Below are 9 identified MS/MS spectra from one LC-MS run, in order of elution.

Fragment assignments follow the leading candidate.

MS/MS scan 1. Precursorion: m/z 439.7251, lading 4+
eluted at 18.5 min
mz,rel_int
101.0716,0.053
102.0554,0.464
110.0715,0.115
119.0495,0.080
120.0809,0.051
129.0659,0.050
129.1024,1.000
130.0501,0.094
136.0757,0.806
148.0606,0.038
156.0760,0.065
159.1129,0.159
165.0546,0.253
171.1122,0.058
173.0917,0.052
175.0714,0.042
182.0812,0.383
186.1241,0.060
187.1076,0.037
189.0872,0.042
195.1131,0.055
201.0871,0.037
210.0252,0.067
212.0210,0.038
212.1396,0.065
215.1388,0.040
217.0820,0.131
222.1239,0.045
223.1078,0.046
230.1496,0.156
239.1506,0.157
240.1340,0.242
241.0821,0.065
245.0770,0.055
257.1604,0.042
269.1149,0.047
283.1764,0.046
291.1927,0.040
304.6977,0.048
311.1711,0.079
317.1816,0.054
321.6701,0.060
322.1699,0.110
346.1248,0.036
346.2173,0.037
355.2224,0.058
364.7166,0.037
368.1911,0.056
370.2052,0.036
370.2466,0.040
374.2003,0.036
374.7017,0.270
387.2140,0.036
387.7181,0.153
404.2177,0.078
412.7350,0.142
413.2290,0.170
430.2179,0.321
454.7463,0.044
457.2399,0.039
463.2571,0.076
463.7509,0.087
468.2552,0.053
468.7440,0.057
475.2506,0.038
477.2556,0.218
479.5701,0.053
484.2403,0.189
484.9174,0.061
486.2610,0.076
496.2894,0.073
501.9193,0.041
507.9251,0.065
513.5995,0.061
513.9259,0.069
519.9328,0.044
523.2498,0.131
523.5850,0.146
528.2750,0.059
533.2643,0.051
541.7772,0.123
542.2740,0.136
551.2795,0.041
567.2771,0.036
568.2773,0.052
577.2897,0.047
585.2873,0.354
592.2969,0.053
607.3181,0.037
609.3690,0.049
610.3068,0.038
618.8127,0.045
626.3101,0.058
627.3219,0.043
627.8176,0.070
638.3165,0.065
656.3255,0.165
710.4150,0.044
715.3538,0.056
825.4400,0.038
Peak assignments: y1 = 182.0812 | y2 = 269.1149 | y4 = 484.2403 | y5 = 585.2873 | y6 = 656.3255 | b2 = 257.1604 | b9^2 = 486.2610 | y5-18 = 567.2771 | y6-18 = 638.3165 | b2-18 = 239.1506 | b2-17 = 240.1340 | b2-18^2 = 120.0809 | b3-17 = 311.1711 | b4-17 = 368.1911 | b5-17 = 496.2894 | b6-17 = 609.3690 | b6-18^2 = 304.6977 | b7-17 = 710.4150 | b7-18^2 = 355.2224 | b8-17 = 825.4400 | b8-18^2 = 412.7350 | b8-17^2 = 413.2290 | b9-18^2 = 477.2556 | b10-18^2 = 541.7772 | b10-17^2 = 542.2740 | b12-18^2 = 627.8176 | a1 = 101.0716 | internal TKS = 317.1816 | internal TDE = 346.1248 | internal AGKI = 370.2466 | immonium E = 102.0554 | immonium Y = 136.0757
Proposed peptide: QKAGKITDEEATKSSY
Chance of being right: 90%
Cleavages seen: 7 of 15

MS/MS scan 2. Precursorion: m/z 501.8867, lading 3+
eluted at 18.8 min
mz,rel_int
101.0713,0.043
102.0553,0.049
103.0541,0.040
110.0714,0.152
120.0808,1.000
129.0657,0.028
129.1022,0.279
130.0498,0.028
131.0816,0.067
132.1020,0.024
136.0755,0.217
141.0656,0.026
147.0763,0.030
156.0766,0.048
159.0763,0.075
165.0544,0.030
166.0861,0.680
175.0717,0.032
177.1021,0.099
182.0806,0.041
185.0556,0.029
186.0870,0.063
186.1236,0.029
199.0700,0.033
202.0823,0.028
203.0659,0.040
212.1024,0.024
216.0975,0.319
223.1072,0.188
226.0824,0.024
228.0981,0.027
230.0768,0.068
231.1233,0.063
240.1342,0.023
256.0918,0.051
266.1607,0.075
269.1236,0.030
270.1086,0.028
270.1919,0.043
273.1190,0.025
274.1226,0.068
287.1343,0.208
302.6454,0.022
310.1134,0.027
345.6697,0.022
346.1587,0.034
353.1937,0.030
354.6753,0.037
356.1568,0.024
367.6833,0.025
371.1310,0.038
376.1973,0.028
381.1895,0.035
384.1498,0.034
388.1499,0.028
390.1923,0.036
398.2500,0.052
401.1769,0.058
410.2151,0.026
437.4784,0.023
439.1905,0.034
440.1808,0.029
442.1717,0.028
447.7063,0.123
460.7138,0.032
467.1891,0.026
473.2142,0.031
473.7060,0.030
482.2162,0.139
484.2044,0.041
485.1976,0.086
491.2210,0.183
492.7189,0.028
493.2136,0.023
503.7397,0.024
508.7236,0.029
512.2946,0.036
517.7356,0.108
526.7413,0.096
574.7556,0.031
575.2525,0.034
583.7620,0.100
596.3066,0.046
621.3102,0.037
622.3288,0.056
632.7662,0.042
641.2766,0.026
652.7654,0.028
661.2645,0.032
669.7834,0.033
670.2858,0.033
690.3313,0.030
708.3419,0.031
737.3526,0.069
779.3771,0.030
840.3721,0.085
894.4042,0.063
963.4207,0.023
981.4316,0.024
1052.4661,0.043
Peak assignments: y1 = 166.0861 | y2 = 223.1072 | b2 = 266.1607 | b3 = 353.1937 | b3^2 = 177.1021 | b4 = 410.2151 | b6 = 621.3102 | b7 = 708.3419 | b7^2 = 354.6753 | b8 = 779.3771 | b8^2 = 390.1923 | b9 = 894.4042 | b9^2 = 447.7063 | b10 = 981.4316 | b10^2 = 491.2210 | b11 = 1052.4661 | b11^2 = 526.7413 | b12^2 = 583.7620 | b13^2 = 641.2766 | b14^2 = 669.7834 | b6-17^2 = 302.6454 | b7-18 = 690.3313 | b7-18^2 = 345.6697 | b7-17^2 = 346.1587 | b8-18^2 = 381.1895 | b9-17^2 = 439.1905 | b10-18 = 963.4207 | b10-18^2 = 482.2162 | b11-18^2 = 517.7356 | b12-18^2 = 574.7556 | b12-17^2 = 575.2525 | b13-17^2 = 632.7662 | internal SA-28 = 131.0816 | internal SA-18 = 141.0656 | internal SA = 159.0763 | internal DS-28 = 175.0717 | internal DS-18 = 185.0556 | internal AN = 186.0870 | internal NS = 202.0823 | internal DS = 203.0659 | internal PN = 212.1024 | internal ND = 230.0768 | internal GPN = 269.1236 | internal NSA = 273.1190 | internal SGPN = 356.1568 | internal PNSAD = 485.1976 | immonium H = 110.0714 | immonium F = 120.0808 | b14^2 isotope = 670.2858
Proposed peptide: KHSGPNSADSANDGF
Chance of being right: 99%
Cleavages seen: 12 of 14

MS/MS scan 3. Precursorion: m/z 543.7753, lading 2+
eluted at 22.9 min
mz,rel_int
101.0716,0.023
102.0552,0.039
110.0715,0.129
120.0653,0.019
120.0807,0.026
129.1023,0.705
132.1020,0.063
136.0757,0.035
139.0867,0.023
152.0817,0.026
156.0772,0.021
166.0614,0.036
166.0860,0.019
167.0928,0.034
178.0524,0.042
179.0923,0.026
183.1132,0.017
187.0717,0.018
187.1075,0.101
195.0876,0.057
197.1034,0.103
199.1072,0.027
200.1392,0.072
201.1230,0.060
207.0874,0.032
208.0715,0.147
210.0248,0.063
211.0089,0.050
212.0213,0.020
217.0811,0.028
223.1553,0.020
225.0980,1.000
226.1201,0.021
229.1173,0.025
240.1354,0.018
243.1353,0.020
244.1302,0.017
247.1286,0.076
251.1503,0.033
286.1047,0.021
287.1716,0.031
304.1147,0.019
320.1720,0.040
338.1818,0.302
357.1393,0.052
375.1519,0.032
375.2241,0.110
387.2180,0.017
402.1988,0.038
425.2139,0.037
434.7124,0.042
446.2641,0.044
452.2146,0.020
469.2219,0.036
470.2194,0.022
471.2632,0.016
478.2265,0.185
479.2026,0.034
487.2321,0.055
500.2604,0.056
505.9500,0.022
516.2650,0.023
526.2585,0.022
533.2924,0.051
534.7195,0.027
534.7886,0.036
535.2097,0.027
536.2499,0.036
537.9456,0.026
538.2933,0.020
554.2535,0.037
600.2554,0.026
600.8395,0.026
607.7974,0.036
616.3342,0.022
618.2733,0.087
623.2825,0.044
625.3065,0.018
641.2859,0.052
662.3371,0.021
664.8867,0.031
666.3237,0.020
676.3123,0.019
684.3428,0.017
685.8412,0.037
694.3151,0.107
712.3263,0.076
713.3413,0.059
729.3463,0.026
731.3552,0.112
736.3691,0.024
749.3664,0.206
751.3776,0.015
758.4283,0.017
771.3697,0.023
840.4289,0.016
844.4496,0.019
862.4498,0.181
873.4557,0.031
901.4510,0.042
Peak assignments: y1 = 132.1020 | y2 = 247.1286 | y3 = 375.2241 | y4 = 446.2641 | y5 = 533.2924 | y6 = 662.3371 | y7 = 749.3664 | y8 = 862.4498 | y9^2 = 500.2604 | b2 = 225.0980 | b3 = 338.1818 | b4 = 425.2139 | b5 = 554.2535 | b6 = 641.2859 | b7 = 712.3263 | b9^2 = 478.2265 | y2-18 = 229.1173 | y5-17 = 516.2650 | y7-18 = 731.3552 | b2-18 = 207.0874 | b3-18 = 320.1720 | b5-18 = 536.2499 | b6-18 = 623.2825 | b7-18 = 694.3151 | b9-18^2 = 469.2219 | a2 = 197.1034 | a5 = 526.2585 | internal IS-18 = 183.1132 | internal AK = 200.1392 | internal IS = 201.1230 | internal SE = 217.0811 | internal HI-28 = 223.1553 | internal KD = 244.1302 | internal HI = 251.1503 | internal SES-18 = 286.1047 | internal SAK = 287.1716 | internal SES = 304.1147 | internal SESA = 375.1519 | internal SAKD = 402.1988 | immonium E = 102.0552 | immonium H = 110.0715
Proposed peptide: SHISESAKDL
Chance of being right: 99%
Cleavages seen: 9 of 9

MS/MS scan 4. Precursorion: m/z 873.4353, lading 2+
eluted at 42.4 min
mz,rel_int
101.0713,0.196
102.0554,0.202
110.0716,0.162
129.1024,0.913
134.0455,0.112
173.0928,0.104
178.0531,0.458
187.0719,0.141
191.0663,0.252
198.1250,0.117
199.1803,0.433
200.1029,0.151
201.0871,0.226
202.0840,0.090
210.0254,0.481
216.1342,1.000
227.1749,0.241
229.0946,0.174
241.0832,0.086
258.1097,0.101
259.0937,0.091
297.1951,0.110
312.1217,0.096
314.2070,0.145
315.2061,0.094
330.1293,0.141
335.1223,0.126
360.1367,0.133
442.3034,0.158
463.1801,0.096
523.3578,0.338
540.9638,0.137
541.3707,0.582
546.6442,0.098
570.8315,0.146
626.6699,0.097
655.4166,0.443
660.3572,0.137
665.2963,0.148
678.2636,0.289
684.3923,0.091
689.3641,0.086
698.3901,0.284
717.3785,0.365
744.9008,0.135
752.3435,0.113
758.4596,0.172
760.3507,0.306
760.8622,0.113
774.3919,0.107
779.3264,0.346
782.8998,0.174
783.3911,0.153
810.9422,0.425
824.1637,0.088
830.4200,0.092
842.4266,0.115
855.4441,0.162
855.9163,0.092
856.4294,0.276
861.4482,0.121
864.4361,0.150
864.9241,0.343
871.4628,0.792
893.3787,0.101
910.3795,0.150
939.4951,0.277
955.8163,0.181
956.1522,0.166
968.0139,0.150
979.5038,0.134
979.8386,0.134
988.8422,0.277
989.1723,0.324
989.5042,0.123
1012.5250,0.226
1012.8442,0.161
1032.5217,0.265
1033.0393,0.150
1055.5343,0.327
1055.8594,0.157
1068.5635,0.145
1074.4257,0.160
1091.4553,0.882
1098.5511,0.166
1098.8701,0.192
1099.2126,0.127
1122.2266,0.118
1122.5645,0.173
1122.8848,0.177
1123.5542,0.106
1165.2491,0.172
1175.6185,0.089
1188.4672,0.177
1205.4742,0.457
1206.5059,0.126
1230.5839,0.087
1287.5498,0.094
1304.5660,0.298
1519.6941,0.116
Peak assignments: y5 = 678.2636 | y9 = 1091.4553 | y11 = 1304.5660 | y13 = 1519.6941 | y13^2 = 760.3507 | b2 = 227.1749 | b3 = 314.2070 | b4 = 442.3034 | b5 = 541.3707 | b6 = 655.4166 | b12^2 = 660.3572 | b13^2 = 717.3785 | b14^2 = 782.8998 | y9-17 = 1074.4257 | y10-17 = 1188.4672 | y11-17 = 1287.5498 | b5-18 = 523.3578 | b14-17^2 = 774.3919 | a2 = 199.1803 | precursor-18^2 = 864.4361 | precursor-17^2 = 864.9241 | internal PSQTHN = 665.2963 | immonium Q = 101.0713 | immonium H = 110.0716
Proposed peptide: LLSKVNPSQTHNNMY
Chance of being right: 99%
Cleavages seen: 9 of 14

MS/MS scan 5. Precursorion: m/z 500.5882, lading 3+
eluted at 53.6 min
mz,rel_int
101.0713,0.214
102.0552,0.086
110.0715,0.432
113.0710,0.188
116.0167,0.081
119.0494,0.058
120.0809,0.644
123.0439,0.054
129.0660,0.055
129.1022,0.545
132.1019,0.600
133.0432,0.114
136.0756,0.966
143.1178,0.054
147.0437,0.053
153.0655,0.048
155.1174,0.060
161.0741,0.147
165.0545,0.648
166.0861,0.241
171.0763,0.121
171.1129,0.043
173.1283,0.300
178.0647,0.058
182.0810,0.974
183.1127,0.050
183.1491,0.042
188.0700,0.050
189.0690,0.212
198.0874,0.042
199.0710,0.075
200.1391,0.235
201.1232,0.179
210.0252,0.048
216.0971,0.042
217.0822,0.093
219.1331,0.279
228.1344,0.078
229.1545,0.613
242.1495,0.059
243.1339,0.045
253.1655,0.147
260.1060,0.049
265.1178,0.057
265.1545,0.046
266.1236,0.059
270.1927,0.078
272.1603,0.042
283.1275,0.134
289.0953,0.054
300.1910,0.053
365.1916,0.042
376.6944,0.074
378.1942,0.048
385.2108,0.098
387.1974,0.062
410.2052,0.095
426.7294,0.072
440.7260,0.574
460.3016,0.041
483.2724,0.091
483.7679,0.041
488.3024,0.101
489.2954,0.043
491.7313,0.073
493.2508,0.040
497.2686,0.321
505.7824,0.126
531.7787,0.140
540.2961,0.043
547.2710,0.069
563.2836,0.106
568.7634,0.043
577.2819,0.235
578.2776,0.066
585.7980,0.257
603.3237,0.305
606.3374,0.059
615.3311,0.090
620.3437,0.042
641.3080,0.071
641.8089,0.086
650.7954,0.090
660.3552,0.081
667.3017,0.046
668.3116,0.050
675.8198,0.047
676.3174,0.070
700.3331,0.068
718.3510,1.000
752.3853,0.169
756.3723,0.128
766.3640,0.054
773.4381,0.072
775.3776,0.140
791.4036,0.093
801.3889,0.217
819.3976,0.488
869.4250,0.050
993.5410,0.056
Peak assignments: y1 = 132.1019 | y2 = 219.1331 | b2 = 189.0690 | b3 = 260.1060 | b7 = 615.3311 | b8 = 752.3853 | b8^2 = 376.6944 | b9^2 = 440.7260 | b10^2 = 497.2686 | b11^2 = 577.2819 | b12^2 = 641.3080 | y2-18 = 201.1232 | b11-17^2 = 568.7634 | b13-18^2 = 675.8198 | b13-17^2 = 676.3174 | a2 = 161.0741 | internal GAV = 228.1344 | internal VHQ = 365.1916 | immonium Q = 101.0713 | immonium H = 110.0715 | immonium C(cam) = 133.0432 | b12^2 isotope = 641.8089
Proposed peptide: GMAKGAVHQLC[+57.0215]QSL
Chance of being right: 99%
Cleavages seen: 9 of 13

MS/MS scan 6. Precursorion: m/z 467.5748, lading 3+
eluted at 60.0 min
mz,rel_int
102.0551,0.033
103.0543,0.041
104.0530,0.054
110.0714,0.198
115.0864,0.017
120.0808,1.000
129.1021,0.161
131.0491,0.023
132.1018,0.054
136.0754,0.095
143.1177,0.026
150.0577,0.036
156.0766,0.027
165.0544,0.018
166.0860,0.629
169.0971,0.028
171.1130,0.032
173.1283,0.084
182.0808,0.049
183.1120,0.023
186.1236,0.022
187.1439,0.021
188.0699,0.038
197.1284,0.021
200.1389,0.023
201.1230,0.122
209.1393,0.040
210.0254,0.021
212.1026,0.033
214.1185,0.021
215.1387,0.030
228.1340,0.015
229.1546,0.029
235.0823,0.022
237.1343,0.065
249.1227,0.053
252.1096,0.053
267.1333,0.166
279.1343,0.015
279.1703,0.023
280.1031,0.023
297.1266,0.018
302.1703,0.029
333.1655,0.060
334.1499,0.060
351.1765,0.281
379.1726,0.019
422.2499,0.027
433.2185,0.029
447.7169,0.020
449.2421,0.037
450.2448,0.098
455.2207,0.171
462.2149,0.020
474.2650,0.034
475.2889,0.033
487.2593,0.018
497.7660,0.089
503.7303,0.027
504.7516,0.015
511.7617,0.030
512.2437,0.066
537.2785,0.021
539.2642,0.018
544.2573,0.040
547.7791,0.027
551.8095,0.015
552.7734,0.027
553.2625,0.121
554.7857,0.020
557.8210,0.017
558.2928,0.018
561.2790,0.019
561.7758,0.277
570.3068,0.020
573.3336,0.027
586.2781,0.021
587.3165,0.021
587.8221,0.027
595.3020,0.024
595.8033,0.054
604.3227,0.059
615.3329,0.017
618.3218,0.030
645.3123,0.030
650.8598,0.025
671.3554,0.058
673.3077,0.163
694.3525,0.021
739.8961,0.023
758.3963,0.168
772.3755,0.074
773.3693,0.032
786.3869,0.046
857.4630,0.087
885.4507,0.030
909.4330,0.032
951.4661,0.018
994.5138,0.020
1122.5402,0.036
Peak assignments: y1 = 166.0860 | y2 = 279.1703 | y8 = 951.4661 | b2 = 214.1185 | b3 = 351.1765 | b4 = 450.2448 | b5 = 537.2785 | b9^2 = 504.7516 | b10 = 1122.5402 | b10^2 = 561.7758 | b11^2 = 618.3218 | b3-18 = 333.1655 | b3-17 = 334.1499 | b4-17 = 433.2185 | b8-17^2 = 447.7169 | b10-18^2 = 552.7734 | b10-17^2 = 553.2625 | a2 = 186.1236 | a4 = 422.2499 | internal NI-28 = 200.1389 | internal HV-28 = 209.1393 | internal PN = 212.1026 | internal NI = 228.1340 | internal HV = 237.1343 | internal NH = 252.1096 | internal SSMR = 462.2149 | immonium M = 104.0530 | immonium H = 110.0714 | immonium F = 120.0808
Proposed peptide: VNHVSSMRPNIF
Chance of being right: 99%
Cleavages seen: 7 of 11

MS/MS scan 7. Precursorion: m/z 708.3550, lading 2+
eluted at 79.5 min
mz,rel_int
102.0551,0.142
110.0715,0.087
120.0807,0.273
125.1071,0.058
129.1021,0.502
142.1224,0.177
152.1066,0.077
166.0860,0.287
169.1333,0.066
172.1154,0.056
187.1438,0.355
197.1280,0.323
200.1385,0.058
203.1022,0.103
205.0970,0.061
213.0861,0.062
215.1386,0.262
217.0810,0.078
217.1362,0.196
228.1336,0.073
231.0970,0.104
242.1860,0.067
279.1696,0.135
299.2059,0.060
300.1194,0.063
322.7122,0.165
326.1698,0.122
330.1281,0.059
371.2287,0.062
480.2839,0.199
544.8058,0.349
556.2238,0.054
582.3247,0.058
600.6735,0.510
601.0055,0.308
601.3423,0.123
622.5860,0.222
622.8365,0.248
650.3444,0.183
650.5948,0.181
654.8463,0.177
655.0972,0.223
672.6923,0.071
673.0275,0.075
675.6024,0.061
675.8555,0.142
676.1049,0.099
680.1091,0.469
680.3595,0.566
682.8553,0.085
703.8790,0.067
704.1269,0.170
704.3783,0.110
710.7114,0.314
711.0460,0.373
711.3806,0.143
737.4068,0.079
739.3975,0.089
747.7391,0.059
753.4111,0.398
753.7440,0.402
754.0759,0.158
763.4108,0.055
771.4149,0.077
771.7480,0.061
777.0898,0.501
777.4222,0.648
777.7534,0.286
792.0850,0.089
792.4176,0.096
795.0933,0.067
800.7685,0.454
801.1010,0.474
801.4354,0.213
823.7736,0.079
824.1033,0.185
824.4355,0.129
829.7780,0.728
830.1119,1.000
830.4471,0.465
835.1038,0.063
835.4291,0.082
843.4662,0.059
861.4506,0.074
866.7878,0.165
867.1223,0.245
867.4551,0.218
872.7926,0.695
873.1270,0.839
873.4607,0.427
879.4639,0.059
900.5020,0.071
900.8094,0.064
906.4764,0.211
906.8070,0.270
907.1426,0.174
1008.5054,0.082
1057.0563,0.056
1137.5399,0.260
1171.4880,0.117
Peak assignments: y1 = 166.0860 | y2 = 279.1696 | b2 = 242.1860 | b3 = 371.2287 | b5 = 582.3247 | b8 = 879.4639 | b9 = 1008.5054 | b10 = 1137.5399 | b8-18 = 861.4506 | immonium E = 102.0551 | immonium F = 120.0807
Proposed peptide: LKEPNPEAEELF
Chance of being right: 90%
Cleavages seen: 7 of 11

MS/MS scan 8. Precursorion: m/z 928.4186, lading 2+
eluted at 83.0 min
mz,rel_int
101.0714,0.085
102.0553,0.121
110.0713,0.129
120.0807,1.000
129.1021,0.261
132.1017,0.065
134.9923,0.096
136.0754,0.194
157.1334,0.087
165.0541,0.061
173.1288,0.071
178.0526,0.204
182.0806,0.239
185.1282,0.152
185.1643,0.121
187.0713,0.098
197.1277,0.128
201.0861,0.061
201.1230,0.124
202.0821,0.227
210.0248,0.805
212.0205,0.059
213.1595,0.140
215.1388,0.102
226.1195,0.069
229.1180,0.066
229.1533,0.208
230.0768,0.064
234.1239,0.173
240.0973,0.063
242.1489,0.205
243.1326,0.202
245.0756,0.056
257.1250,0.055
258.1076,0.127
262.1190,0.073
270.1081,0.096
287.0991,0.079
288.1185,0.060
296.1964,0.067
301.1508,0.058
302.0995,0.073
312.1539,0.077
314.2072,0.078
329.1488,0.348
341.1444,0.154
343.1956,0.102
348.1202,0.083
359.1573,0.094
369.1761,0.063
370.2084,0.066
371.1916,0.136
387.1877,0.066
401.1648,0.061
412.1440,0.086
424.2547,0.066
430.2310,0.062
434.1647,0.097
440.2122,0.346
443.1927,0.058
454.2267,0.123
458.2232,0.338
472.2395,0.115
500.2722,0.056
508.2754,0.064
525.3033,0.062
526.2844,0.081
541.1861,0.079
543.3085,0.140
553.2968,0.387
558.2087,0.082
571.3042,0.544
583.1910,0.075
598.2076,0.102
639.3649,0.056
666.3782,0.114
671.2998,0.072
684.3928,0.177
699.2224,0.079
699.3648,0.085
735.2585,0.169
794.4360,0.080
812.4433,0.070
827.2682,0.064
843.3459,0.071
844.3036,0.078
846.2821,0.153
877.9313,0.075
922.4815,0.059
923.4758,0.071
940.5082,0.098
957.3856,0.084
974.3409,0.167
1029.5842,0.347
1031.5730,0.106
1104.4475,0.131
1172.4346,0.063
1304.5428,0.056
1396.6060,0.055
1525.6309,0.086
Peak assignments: y1 = 182.0806 | y2 = 329.1488 | y3 = 443.1927 | y10 = 1172.4346 | b2 = 185.1282 | b3 = 242.1489 | b4 = 371.1916 | b5 = 472.2395 | b6 = 571.3042 | b7 = 684.3928 | b8 = 812.4433 | b9 = 940.5082 | y4-17 = 541.1861 | y5-17 = 598.2076 | b5-18 = 454.2267 | b6-18 = 553.2968 | b7-18 = 666.3782 | b8-18 = 794.4360 | b9-17 = 923.4758 | b14-17 = 1396.6060 | a2 = 157.1334 | a4 = 343.1956 | a6 = 543.3085 | internal AGE-18 = 240.0973 | internal AGE = 258.1076 | internal GET-18 = 270.1081 | internal GDN = 287.0991 | internal GET = 288.1185 | internal TVI-18 = 296.1964 | internal GDE = 302.0995 | internal TVI = 314.2072 | internal AGET = 359.1573 | internal IQQ = 370.2084 | internal GETV = 387.1877 | internal GDNF = 434.1647 | immonium Q = 101.0714 | immonium E = 102.0553 | immonium F = 120.0807 | immonium Y = 136.0754
Proposed peptide: IAGETVIQQGDEGDNFY
Chance of being right: 99%
Cleavages seen: 11 of 16

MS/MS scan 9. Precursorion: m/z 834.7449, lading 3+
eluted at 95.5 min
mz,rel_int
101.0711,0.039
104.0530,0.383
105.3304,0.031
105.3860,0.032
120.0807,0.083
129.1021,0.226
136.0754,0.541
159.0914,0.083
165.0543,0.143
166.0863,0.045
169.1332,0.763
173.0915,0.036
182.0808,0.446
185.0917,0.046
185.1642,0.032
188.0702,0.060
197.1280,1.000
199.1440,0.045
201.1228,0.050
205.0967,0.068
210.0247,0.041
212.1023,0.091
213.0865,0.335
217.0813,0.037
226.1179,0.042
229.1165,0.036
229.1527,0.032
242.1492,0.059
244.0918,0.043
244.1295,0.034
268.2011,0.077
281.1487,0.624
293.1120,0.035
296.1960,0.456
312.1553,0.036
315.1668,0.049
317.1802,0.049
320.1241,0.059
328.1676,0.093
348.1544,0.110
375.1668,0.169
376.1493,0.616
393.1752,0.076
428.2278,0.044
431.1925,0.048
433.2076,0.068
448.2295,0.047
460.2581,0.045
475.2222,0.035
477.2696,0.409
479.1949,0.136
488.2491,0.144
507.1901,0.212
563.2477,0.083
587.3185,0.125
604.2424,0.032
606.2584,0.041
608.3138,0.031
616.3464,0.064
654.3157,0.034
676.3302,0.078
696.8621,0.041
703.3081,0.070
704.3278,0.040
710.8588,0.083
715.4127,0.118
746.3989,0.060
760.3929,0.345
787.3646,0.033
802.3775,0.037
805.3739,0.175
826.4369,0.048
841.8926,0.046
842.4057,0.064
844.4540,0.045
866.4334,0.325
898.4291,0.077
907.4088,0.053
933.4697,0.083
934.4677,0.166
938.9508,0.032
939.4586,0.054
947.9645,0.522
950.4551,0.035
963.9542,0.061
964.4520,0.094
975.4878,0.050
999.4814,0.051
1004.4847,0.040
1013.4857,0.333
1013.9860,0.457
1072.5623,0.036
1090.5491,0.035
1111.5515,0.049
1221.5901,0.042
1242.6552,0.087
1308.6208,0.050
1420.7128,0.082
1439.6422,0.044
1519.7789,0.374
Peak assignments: y1 = 182.0808 | y2 = 281.1487 | y4 = 477.2696 | y5 = 608.3138 | b3 = 317.1802 | b5 = 563.2477 | b6 = 676.3302 | b7 = 805.3739 | b8 = 933.4697 | b11^2 = 654.3157 | b12 = 1420.7128 | b12^2 = 710.8588 | b13 = 1519.7789 | b13^2 = 760.3929 | b15^2 = 866.4334 | b16^2 = 947.9645 | b17^2 = 1013.4857 | b19^2 = 1111.5515 | b4-17 = 431.1925 | b7-18 = 787.3646 | b16-18^2 = 938.9508 | b16-17^2 = 939.4586 | b17-18^2 = 1004.4847 | internal PVV = 296.1960 | internal VPD = 312.1553 | internal MPV = 328.1676 | internal KMD = 375.1668 | internal PDY = 376.1493 | internal KMDL = 488.2491 | internal PDYM = 507.1901 | internal PNYIV = 587.3185 | internal PDYMP = 604.2424 | internal PDYMPV = 703.3081 | immonium M = 104.0530 | immonium Y = 136.0754 | b17^2 isotope = 1013.9860
Proposed peptide: TSKMDLEKPNYIVPDYMPVVY
Chance of being right: 99%
Cleavages seen: 13 of 20

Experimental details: The sample was sourced from Homo sapiens. Peptides were generated by digestion with chymotrypsin. Recorded with HCD fragmentation (instrument: Q Exactive Plus).